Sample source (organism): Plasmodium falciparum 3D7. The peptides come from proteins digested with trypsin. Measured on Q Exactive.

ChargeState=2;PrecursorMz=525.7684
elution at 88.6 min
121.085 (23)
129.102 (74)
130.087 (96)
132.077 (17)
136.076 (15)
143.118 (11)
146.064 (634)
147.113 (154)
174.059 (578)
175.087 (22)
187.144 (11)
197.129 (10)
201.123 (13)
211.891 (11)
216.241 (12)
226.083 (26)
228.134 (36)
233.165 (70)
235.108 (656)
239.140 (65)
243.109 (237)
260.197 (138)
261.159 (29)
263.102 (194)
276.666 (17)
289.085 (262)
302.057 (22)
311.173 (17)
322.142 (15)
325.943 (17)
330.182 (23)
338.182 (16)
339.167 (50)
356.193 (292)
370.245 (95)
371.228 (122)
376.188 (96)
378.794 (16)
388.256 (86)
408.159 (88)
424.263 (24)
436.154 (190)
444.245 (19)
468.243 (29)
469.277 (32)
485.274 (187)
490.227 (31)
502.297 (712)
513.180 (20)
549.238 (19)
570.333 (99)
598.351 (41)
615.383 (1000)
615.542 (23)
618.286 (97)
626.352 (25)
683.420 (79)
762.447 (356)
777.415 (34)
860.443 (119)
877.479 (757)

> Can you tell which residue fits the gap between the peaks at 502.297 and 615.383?
Gap: 113.086 | Match: leucine or isoleucine (L/I) | Residue mass: 113.084

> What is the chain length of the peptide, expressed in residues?
Its length is 8 residues.

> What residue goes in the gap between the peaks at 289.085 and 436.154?
The gap is 147.069, which matches phenylalanine (F), residue mass 147.068.

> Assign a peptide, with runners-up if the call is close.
{"(+42.01)-MDFLNQIK": 0.99}

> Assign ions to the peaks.
615.38 is y5, 877.48 is y7, 502.30 is y4, 235.11 is int. DF-CO, 146.06 is a1, 174.06 is b1, 762.45 is y6, 356.19 is int. LNQ, 289.09 is b2, 243.11 is int. NQ, 263.10 is int. DF, 436.15 is b3, 485.27 is y4-NH3, 147.11 is y1, 260.20 is y2, 371.23 is y3-NH3, 130.09 is y1-NH3, 376.19 is int. DFL, 370.25 is y3-H2O, 408.16 is a3, 388.26 is y3, 129.10 is y1-H2O, 233.17 is int. FL-CO, 598.35 is y5-NH3, 228.13 is int. LN, 469.28 is int. LNQI, 490.23 is int. DFLN, 261.16 is int. FL, 549.24 is b4